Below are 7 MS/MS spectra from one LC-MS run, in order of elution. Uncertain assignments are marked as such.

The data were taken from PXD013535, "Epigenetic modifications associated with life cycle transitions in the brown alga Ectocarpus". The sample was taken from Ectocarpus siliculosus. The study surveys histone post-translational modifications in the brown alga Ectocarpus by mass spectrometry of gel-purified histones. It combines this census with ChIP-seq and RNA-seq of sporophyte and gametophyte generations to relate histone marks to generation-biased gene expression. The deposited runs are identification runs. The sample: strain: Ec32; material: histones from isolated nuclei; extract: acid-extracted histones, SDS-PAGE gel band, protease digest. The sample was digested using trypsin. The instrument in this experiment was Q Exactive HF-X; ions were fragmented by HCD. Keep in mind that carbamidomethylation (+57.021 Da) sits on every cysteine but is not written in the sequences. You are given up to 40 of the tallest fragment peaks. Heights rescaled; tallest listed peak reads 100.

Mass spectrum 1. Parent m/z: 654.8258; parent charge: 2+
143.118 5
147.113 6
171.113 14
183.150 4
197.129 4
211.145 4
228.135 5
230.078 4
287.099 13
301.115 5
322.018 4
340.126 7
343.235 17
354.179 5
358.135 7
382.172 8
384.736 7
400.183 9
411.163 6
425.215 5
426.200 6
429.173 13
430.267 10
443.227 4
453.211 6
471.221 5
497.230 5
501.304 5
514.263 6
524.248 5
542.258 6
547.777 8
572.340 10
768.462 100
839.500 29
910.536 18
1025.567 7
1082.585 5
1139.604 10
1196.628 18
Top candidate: DVPLEAEVDHGK
Confidence: low, 60%
Matched peaks:
| m/z | ion |
|---|---|
| 547.777 | y10(2+) |
| 147.113 | y1 |
Probably mixed in: LGGGDAAPVAASPVK/2 at m/z 655.36, with b2 171.113, b3 228.135, y3 343.235, b5 400.183, y4 430.267, b6 471.221, y5 501.304, b7 542.258, y6 572.340, y8 768.462, y9 839.500, y10 910.536, y11 1025.567, y12 1082.585, y13 1139.604, y14 1196.628

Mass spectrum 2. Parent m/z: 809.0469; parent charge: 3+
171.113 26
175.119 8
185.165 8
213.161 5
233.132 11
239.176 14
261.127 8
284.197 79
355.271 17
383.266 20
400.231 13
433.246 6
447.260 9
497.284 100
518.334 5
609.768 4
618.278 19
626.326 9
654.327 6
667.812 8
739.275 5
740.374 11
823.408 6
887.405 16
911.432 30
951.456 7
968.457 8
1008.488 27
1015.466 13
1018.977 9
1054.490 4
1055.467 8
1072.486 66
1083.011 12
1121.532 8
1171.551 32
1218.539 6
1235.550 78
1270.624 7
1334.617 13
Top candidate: M(ox)LGATNPNSSEPGSLR(me)GDYCIR
Confidence: high, 90%
Share of listed intensity explained: 13%
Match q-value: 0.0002
From protein: nucleoside-diphosphate kinase (Esi_0101_0041, D7FGR6)
Residues: 173-194
Matched peaks:
| m/z | ion |
|---|---|
| 911.432 | y16(2+) |
| 1083.011 | y20(2+) |
| 233.132 | a2 |
| 1018.977 | y18(2+) |
| 968.457 | y17(2+) |
| 261.127 | b2 |
| 175.119 | y1 |
| 654.327 | y11(2+) |
| 1054.490 | y19(2+) |
Probably mixed in: VALVYGQM(ox)NEPPGAR/2 at m/z 809.41, with b2 171.113, b3 284.197, b4 383.266, y4 400.231, y5 497.284, y6 626.326, y7 740.374, y8 887.405, y9 1015.466, y10 1072.486, b10 1121.532, y11 1235.550, y12 1334.617

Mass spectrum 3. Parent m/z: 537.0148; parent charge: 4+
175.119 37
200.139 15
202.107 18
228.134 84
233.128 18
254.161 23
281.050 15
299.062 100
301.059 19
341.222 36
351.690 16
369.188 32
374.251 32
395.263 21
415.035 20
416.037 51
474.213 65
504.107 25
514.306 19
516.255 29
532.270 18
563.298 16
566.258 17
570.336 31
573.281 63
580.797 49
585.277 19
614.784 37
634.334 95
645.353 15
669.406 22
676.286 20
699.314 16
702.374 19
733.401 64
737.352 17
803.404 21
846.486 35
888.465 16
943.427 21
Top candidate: RMADVVSSDKLSSSGTYWR
Confidence: high, 90%
Share of listed intensity explained: 16%
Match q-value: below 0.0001
From protein: protochlorophyllide reductase (POR, D8LBZ8)
Residues: 336-354
Matched peaks:
| m/z | ion |
|---|---|
| 474.213 | b4 |
| 573.281 | b5 |
| 175.119 | y1 |
| 943.427 | y8 |
| 737.352 | y13(2+) |

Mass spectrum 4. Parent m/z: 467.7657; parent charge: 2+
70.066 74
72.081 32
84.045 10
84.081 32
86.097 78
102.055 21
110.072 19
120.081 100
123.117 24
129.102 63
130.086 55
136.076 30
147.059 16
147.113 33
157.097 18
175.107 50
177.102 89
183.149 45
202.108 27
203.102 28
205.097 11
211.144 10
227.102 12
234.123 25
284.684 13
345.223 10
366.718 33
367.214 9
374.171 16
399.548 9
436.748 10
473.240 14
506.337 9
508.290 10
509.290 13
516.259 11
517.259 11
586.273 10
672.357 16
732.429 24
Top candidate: TTPEFVLK
Confidence: high, 90%
Share of listed intensity explained: 61%
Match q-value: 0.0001
From protein: Large ribosomal subunit protein mL49 (Esi_0000_0053, D8LAV8)
Residues: 49-56
Matched peaks:
| m/z | ion |
|---|---|
| 120.081 | Imm-F |
| 86.097 | Imm-L/I |
| 70.066 | Imm-P |
| 129.102 | y1-H2O |
| 130.086 | y1-NH3 |
| 175.107 | a2 |
| 147.113 | y1 |
| 366.718 | y6(2+) |
| 72.081 | Imm-V |
| 84.081 | Imm-K-NH3 |
| 203.102 | b2 |
| 732.429 | y6 |
| 102.055 | Imm-E |
| 374.171 | int. PEF |
| 473.240 | int. PEFV |
| 227.102 | int. PE |
| 84.045 | Imm-E-H2O |
| 506.337 | y4 |

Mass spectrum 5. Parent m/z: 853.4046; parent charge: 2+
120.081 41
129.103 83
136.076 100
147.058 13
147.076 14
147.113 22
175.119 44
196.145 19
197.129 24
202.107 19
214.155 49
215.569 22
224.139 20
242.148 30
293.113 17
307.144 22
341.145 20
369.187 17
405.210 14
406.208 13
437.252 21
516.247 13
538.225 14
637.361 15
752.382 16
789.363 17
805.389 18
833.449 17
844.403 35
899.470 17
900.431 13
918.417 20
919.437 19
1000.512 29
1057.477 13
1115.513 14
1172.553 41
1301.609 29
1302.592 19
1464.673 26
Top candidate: QLYEGDTFDTVYVR
Confidence: very high, 99%
Share of listed intensity explained: 57%
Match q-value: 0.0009
From protein: Heat shock protein 40 (Hsp, D7G5P1)
Residues: 173-186
Matched peaks:
| m/z | ion |
|---|---|
| 136.076 | Imm-Y |
| 214.155 | a2 |
| 175.119 | y1 |
| 120.081 | Imm-F |
| 1172.553 | y10 |
| 844.403 | precursor-H2O(2+) |
| 242.148 | b2 |
| 1301.609 | y11 |
| 1000.512 | y8 |
| 1464.673 | y12 |
| 437.252 | y3 |
| 224.139 | b2-H2O |
| 899.470 | y7 |
| 293.113 | int. YE |
| 789.363 | y13(2+) |
| 752.382 | y6 |
| 637.361 | y5 |
| 405.210 | b3 |
| 516.247 | b4-H2O |

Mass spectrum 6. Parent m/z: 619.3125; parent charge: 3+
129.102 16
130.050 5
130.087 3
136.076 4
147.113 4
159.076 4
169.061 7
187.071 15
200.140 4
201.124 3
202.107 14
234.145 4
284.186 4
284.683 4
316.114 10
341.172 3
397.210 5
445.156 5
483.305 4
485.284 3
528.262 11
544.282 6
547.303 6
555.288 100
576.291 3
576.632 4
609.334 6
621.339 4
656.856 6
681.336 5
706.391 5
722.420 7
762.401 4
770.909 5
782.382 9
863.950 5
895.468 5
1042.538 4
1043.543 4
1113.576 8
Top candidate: (ac)-SGEEVAKAFLTHFYSK
Confidence: very high, 99%
Share of listed intensity explained: 48%
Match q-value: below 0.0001
From protein: Nuclear transport factor 2 (Esi_0040_0114, D7G0E5)
Residues: 2-17
Matched peaks:
| m/z | ion |
|---|---|
| 129.102 | y1-H2O |
| 187.071 | b2 |
| 316.114 | b3 |
| 782.382 | y6 |
| 1113.576 | y9 |
| 169.061 | b2-H2O |
| 656.856 | y11(2+) |
| 544.282 | y4 |
| 770.909 | y13(2+) |
| 706.391 | y12(2+) |
| 681.336 | y5 |
| 895.468 | y7 |
| 445.156 | b4 |
| 397.210 | y3 |
| 863.950 | y15(2+) |
| 130.050 | b1 |
| 234.145 | y2 |
| 147.113 | y1 |
| 159.076 | a2 |
| 621.339 | y10(2+) |
| 1043.543 | y8+i |
| 200.140 | int. AK |
| 136.076 | Imm-Y |
| 1042.538 | y8 |
| 762.401 | y13-NH3(2+) |
| 130.087 | y1-NH3 |
| 341.172 | y5(2+) |

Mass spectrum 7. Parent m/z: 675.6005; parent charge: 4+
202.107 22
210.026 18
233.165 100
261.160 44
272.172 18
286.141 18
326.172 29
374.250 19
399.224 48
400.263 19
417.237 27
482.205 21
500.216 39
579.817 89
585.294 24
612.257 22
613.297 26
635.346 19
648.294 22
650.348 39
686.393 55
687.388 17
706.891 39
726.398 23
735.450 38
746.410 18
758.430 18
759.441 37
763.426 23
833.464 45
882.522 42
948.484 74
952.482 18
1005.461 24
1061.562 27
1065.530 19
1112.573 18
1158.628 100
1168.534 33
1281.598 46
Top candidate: IFTDFGDVRDVYLPLDFGTQKPR
Confidence: high, 90%
Share of listed intensity explained: 47%
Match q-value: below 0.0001
From protein: RRM domain-containing protein (Esi_0212_0057, D7FRC3)
Residues: 52-74
Matched peaks:
| m/z | ion |
|---|---|
| 233.165 | a2 |
| 1158.628 | y10 |
| 579.817 | y10(2+) |
| 948.484 | y8 |
| 686.393 | y6 |
| 833.464 | y7 |
| 261.160 | b2 |
| 326.172 | int. PLD |
| 1061.562 | y9 |
| 417.237 | y7(2+) |
| 635.346 | y16(3+) |
| 400.263 | y3 |
| 272.172 | y2 |